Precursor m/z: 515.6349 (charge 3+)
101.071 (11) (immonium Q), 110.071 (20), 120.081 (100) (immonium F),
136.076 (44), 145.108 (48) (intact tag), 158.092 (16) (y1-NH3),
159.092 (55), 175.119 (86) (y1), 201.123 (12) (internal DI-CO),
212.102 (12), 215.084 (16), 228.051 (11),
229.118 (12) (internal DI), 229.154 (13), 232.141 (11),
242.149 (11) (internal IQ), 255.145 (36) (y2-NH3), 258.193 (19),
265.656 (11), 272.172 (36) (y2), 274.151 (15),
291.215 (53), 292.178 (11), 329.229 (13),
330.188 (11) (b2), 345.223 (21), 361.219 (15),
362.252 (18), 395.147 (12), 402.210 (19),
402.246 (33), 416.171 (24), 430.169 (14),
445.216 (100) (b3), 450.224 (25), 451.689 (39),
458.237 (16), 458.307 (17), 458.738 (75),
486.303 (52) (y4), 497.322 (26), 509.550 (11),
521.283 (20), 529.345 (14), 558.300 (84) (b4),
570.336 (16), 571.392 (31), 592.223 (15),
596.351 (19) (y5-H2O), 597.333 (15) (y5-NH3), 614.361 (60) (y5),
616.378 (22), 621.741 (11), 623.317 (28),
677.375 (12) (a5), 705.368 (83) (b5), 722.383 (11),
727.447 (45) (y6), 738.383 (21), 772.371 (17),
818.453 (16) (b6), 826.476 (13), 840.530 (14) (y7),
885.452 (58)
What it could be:
  (itraq4)-GQDIFIIQTIPR: 0.99
PTMs: an iTRAQ 4-plex tag on the N-terminus
Monoisotopic mass: 1543.8844 Da
Share of listed intensity explained: 48%
Cleavages seen: 9 of 11
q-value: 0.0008
Protein's organism: Mus musculus
Order taken from the database: G1-Q2, T9-I10

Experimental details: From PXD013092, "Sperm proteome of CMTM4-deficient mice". The sample derives from Mus musculus. The sample: material: sperm; itraq mix: Cmtm4 knockout and wild type. Proteins were subjected to digestion with trypsin. Instrument for these spectra: Q Exactive.